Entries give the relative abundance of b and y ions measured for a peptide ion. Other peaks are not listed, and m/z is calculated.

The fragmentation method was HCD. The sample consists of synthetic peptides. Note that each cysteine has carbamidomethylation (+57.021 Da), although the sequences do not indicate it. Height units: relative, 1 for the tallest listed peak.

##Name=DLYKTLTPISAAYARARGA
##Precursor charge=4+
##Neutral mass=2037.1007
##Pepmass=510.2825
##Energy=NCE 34
147.076 -> I=0.02 <y2>
201.122 -> I=0.49 <y6(3+)>
229.118 -> I=0.13 <b2>
374.215 -> I=0.02 <y4>
382.712 -> I=0.01 <y7(2+)>
392.182 -> I=0.02 <b3>
401.892 -> I=0.19 <y12(3+)>
418.230 -> I=0.07 <y8(2+)>
453.749 -> I=0.09 <y9(2+)>
497.265 -> I=1.00 <y10(2+)>
520.277 -> I=0.02 <b4>
523.300 -> I=0.01 <b9(2+)>
549.649 -> I=0.02 <y16(3+)>
553.807 -> I=0.31 <y11(2+)>
566.816 -> I=0.04 <b10(2+)>
602.333 -> I=0.85 <y12(2+)>
621.324 -> I=0.06 <b5>
631.351 -> I=0.02 <b17(3+)>
652.857 -> I=0.05 <y13(2+)>
709.399 -> I=0.04 <y14(2+)>
719.385 -> I=0.02 <b13(2+)>
734.408 -> I=0.06 <b6>
759.923 -> I=0.07 <y15(2+)>
835.456 -> I=0.06 <b7>
905.502 -> I=0.02 <y17(2+)>

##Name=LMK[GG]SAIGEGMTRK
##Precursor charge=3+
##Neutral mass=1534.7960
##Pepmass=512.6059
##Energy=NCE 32
147.113 -> I=0.27 <y1>
245.132 -> I=0.08 <b2>
268.155 -> I=0.02 <y4(2+)>
296.665 -> I=0.17 <y5(2+)>
303.214 -> I=0.03 <y2>
323.173 -> I=0.03 <b5(2+)>
361.187 -> I=0.06 <y6(2+)>
389.697 -> I=0.24 <y7(2+)>
404.262 -> I=0.16 <y3>
446.239 -> I=0.08 <y8(2+)>
487.270 -> I=0.11 <b3>
525.274 -> I=0.16 <y10(2+)>
574.302 -> I=0.03 <b4>
592.324 -> I=0.68 <y5>
645.339 -> I=0.27 <b5>
646.343 -> I=0.52 <y11(2+)>
711.863 -> I=0.31 <y12(2+)>
721.366 -> I=0.19 <y6>
758.423 -> I=0.06 <b6>
778.388 -> I=1.00 <y7>
815.444 -> I=0.05 <b7>
891.472 -> I=0.12 <y8>
962.509 -> I=0.10 <y9>
1049.541 -> I=0.15 <y10>

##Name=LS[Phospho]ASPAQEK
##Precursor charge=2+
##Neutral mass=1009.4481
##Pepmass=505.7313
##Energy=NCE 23
147.113 -> I=0.06 <y1>
276.155 -> I=0.10 <y2>
281.090 -> I=0.37 <b2>
286.656 -> I=0.08 <y5(2+)>
330.172 -> I=0.05 <y6(2+)>
352.127 -> I=0.06 <b3>
365.690 -> I=0.03 <y7(2+)>
404.214 -> I=0.04 <y3>
439.159 -> I=0.20 <b4>
449.189 -> I=0.16 <y8(2+)>
475.251 -> I=0.04 <y4>
572.304 -> I=1.00 <y5>
607.249 -> I=0.02 <b6>
659.336 -> I=0.47 <y6>
730.373 -> I=0.63 <y7>
735.307 -> I=0.03 <b7>
864.350 -> I=0.03 <b8>
897.371 -> I=0.42 <y8>

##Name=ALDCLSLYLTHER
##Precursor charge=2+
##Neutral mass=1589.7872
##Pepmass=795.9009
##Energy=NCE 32
175.119 -> I=0.11 <y1>
185.128 -> I=0.19 <b2>
300.155 -> I=0.16 <b3>
304.162 -> I=0.06 <y2>
441.220 -> I=0.12 <y3>
460.186 -> I=0.12 <b4>
542.268 -> I=0.26 <y4>
573.270 -> I=0.03 <b5>
646.327 -> I=0.06 <y10(2+)>
655.352 -> I=0.28 <y5>
660.302 -> I=0.04 <b6>
703.840 -> I=0.06 <y11(2+)>
760.382 -> I=0.01 <y12(2+)>
818.416 -> I=0.53 <y6>
931.500 -> I=0.32 <y7>
1018.532 -> I=1.00 <y8>
1131.616 -> I=0.28 <y9>
1291.646 -> I=0.13 <y10>
1406.673 -> I=0.21 <y11>